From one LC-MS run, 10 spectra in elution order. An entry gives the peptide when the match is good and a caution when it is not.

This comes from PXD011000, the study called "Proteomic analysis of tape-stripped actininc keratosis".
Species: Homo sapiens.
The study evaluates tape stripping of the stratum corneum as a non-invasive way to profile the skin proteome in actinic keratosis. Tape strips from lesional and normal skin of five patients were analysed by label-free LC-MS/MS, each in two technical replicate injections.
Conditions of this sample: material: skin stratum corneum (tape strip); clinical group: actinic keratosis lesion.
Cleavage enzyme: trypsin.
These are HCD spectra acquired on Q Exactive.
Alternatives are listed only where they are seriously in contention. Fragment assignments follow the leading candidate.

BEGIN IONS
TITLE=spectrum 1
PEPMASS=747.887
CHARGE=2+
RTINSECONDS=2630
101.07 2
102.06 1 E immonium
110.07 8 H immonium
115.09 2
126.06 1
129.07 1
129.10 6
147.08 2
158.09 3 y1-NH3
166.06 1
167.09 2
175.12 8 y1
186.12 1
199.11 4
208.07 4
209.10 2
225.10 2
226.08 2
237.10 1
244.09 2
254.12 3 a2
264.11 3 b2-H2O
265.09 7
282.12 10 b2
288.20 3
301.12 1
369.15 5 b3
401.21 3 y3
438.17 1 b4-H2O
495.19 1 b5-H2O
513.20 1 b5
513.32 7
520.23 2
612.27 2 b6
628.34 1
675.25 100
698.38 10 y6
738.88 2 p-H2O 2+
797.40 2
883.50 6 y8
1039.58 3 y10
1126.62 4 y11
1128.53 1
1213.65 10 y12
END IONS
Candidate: [Carbamidomethyl]-SHSSGVGKPLSPER (prob. 0.60); else SH[Carbamidomethyl]SSGVGKPLSPER (prob. 0.10)
The site of the modification is ambiguous.
Precursor neutral mass: 1493.759 Da

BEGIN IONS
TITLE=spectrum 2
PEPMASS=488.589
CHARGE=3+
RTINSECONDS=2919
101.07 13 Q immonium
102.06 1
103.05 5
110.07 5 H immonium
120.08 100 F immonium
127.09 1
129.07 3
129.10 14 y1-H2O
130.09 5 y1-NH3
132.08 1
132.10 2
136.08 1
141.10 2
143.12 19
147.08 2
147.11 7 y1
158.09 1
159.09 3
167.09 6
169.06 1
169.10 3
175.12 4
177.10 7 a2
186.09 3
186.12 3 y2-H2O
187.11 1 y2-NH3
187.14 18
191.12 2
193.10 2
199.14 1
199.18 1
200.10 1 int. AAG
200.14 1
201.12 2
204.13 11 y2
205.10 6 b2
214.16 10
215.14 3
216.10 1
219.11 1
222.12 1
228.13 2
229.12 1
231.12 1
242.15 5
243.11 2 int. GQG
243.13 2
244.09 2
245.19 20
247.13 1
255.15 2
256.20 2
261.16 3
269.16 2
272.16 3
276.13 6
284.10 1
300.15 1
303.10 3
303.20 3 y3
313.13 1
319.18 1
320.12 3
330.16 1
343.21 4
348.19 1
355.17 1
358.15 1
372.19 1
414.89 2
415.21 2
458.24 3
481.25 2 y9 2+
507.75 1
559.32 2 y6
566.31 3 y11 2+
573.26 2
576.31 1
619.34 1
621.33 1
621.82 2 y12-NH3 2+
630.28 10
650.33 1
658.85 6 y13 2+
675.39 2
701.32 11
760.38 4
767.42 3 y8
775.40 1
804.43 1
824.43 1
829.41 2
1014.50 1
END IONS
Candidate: FGQGIH[Carbamidomethyl]HAAGQVGK (prob. 0.45); else FGQGIHH[Carbamidomethyl]AAGQVGK (prob. 0.25)
The site of the modification is ambiguous.
Precursor neutral mass: 1462.745 Da

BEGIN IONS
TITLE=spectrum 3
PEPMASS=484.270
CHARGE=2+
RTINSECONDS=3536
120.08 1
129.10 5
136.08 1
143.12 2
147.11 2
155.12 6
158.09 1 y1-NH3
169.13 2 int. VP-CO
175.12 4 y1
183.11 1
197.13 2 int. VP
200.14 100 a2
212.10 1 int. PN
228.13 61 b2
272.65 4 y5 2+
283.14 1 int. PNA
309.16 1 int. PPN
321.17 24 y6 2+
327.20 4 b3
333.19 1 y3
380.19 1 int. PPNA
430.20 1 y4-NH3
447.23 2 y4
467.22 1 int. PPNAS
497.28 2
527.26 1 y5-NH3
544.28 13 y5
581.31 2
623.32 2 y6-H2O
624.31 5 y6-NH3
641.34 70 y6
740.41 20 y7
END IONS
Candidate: [Carbamidomethyl]-GLVPPNASR (prob. 0.70)
Precursor neutral mass: 966.525 Da

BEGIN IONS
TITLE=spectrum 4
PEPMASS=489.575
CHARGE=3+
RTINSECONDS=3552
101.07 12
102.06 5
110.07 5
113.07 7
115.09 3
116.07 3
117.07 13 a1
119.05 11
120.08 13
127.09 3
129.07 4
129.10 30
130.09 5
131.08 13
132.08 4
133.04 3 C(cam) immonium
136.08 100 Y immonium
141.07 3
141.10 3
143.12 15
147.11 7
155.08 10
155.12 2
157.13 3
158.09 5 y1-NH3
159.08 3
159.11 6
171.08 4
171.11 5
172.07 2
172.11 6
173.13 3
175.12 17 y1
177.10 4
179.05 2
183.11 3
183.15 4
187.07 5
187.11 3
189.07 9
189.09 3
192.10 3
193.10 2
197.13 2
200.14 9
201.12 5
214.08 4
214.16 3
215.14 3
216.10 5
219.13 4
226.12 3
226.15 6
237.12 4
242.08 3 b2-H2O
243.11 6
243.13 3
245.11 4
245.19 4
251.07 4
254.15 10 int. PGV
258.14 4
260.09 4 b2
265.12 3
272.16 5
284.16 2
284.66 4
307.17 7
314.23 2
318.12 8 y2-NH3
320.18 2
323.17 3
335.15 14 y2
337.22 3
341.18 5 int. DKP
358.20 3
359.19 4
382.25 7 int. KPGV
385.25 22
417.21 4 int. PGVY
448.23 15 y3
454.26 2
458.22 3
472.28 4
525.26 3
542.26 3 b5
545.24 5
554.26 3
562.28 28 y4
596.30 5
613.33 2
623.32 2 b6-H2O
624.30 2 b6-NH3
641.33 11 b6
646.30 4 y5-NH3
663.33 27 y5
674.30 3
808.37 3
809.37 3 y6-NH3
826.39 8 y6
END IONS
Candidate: [Carbamidomethyl]-SDKPGVYTNIC[Carbamidomethyl]R (prob. 0.70)
Precursor neutral mass: 1465.703 Da

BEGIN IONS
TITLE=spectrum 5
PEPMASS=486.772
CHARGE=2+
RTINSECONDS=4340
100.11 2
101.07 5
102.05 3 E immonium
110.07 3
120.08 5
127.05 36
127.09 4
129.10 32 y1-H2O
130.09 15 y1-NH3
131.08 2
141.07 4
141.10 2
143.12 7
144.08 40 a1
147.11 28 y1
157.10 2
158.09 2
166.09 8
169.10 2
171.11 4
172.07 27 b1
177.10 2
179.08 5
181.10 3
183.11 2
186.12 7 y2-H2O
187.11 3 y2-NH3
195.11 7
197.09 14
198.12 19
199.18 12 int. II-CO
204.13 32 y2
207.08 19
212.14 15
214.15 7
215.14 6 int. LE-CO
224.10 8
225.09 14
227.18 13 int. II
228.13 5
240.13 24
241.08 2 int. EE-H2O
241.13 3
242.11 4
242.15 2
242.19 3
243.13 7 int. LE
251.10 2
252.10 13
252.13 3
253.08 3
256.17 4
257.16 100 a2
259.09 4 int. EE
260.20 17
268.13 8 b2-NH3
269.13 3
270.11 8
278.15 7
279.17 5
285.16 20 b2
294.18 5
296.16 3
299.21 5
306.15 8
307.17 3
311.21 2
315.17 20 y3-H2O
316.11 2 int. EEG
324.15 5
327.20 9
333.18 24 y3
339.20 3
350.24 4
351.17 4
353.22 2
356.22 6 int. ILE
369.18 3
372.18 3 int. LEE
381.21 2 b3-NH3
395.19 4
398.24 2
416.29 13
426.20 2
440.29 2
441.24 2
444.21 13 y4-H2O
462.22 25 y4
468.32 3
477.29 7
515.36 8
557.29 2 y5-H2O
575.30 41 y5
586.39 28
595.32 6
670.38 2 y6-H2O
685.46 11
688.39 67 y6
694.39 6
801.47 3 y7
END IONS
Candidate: [Carbamidomethyl]-NIILEEGK (prob. 0.85)
Elemental formula: C42H73N11O15
Monoisotopic mass: 971.5288 Da
Protein: Cofilin-1 (CFL1, P23528)
Species: Homo sapiens
Precursor neutral mass: 971.529 Da

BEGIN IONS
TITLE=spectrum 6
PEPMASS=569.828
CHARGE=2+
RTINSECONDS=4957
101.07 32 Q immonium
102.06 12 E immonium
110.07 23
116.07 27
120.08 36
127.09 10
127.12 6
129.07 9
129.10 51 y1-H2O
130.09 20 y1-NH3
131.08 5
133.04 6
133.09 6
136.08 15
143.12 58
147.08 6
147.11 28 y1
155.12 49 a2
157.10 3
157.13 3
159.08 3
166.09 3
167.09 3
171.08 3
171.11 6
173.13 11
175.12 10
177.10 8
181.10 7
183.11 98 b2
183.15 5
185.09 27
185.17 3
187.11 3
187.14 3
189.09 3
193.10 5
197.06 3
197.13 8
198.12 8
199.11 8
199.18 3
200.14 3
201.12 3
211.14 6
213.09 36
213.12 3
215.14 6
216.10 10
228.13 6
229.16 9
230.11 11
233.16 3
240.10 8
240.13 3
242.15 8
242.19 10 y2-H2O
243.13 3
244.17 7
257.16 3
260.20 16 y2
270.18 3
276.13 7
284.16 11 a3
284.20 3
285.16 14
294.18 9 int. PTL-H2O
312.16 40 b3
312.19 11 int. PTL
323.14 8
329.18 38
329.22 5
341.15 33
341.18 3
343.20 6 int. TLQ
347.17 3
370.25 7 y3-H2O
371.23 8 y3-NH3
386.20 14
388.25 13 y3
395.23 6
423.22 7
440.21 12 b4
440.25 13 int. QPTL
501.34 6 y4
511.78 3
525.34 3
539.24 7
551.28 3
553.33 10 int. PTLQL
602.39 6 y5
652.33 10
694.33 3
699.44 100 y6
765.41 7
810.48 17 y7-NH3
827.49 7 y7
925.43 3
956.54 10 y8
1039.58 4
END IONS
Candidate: [Delta:H(2)C(2)]-VGEQPTLQLK (prob. 0.75)
Precursor neutral mass: 1137.641 Da

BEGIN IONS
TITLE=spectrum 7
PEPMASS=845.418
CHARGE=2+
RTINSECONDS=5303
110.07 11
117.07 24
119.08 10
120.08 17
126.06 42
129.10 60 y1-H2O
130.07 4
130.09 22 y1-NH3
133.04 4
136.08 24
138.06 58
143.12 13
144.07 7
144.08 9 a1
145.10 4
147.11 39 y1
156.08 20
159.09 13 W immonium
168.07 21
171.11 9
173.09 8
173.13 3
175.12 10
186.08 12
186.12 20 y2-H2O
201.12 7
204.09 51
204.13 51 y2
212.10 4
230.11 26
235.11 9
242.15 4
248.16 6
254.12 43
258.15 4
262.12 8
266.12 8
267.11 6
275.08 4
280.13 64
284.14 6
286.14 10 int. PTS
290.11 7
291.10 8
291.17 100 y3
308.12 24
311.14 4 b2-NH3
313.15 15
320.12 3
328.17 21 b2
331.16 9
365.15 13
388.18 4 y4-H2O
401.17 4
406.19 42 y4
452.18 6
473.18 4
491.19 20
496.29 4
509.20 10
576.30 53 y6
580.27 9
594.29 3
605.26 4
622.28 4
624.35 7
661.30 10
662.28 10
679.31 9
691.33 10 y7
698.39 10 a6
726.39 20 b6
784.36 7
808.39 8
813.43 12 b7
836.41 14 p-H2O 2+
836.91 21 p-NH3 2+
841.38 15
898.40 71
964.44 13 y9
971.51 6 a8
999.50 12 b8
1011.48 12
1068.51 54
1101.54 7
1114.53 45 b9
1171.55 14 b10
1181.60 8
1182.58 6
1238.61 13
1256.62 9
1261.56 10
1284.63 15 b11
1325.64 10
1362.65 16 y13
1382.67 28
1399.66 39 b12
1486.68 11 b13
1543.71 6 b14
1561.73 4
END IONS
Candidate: [Carbamidomethyl]-NRPTSISWDGLDSGK (prob. 0.45)
Precursor neutral mass: 1688.821 Da

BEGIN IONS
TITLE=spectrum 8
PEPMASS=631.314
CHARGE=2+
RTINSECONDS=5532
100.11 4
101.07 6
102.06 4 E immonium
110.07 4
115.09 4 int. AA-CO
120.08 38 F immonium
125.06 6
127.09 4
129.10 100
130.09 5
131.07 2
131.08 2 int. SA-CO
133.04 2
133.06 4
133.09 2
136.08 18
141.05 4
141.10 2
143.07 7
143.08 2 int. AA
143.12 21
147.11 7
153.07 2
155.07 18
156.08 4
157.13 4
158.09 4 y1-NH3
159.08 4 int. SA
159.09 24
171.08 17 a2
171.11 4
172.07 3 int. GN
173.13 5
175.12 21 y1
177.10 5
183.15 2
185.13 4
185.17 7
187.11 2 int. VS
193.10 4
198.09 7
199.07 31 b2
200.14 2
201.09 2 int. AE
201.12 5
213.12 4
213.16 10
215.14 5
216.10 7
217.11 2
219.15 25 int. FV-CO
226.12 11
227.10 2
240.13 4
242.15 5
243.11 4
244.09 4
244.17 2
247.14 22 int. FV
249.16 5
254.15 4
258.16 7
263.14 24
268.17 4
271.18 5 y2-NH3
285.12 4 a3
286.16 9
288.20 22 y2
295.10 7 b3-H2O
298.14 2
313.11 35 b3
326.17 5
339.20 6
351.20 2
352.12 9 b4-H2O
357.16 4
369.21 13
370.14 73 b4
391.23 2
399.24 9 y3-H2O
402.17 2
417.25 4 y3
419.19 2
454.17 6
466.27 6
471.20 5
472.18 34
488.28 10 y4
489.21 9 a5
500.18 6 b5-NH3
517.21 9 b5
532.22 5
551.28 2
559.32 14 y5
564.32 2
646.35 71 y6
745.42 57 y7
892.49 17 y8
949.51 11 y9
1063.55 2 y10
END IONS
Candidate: [Delta:H(2)C(2)]-DGNGFVSAAELR (prob. 0.85)
Monoisotopic mass: 1260.6099 Da
Protein: Calmodulin-like protein 3 (CALML3, P27482)
Species: Homo sapiens
Precursor neutral mass: 1260.613 Da

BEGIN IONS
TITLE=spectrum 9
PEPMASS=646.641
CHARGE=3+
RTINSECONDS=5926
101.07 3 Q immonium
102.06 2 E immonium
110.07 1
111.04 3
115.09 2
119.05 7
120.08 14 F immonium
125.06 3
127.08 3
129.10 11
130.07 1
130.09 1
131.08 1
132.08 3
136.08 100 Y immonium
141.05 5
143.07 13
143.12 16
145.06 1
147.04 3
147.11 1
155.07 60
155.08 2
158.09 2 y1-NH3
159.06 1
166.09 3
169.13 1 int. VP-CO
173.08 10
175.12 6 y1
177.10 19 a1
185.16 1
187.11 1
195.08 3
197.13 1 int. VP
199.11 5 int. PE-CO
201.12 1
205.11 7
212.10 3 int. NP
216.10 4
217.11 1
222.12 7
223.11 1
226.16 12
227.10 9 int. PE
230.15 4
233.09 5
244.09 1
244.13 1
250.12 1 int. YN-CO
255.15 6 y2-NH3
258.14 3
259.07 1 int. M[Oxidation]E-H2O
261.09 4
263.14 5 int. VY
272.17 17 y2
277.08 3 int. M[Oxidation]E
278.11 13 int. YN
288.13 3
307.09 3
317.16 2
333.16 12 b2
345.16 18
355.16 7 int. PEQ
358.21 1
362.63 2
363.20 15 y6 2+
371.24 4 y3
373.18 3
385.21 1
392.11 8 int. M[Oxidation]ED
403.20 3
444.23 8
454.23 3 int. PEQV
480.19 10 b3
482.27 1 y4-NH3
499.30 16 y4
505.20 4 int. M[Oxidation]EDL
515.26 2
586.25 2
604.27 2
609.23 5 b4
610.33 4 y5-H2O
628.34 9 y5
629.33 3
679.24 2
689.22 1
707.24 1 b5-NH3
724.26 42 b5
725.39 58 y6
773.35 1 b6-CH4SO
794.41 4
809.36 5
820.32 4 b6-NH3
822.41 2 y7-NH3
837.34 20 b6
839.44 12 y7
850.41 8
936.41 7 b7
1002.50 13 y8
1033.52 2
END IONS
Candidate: [Carbamidomethyl]-FQM[Oxidation]EDLVYNPEQVPR (prob. 0.75)
Precursor neutral mass: 1936.901 Da

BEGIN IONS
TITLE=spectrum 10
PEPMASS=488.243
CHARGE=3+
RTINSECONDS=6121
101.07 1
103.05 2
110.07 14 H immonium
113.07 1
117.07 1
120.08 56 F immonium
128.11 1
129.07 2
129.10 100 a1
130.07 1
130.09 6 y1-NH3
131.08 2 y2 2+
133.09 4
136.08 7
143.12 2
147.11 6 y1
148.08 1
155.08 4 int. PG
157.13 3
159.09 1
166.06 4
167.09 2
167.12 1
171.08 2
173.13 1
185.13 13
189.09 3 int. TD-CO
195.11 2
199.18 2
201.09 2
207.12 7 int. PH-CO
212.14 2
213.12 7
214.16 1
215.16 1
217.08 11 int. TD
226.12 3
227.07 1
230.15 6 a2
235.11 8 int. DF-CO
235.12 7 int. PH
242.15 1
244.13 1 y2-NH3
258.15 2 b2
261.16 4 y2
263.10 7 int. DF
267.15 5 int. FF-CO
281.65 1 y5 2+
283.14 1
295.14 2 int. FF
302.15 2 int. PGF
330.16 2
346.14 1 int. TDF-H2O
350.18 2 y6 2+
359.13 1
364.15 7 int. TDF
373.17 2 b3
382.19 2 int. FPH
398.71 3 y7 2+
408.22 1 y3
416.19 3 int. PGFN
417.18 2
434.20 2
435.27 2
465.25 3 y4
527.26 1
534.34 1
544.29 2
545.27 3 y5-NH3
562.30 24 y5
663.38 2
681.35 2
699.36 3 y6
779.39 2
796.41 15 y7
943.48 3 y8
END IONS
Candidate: [Carbamidomethyl]-VTDFFPHPGFNK (prob. 0.70)
Precursor neutral mass: 1461.707 Da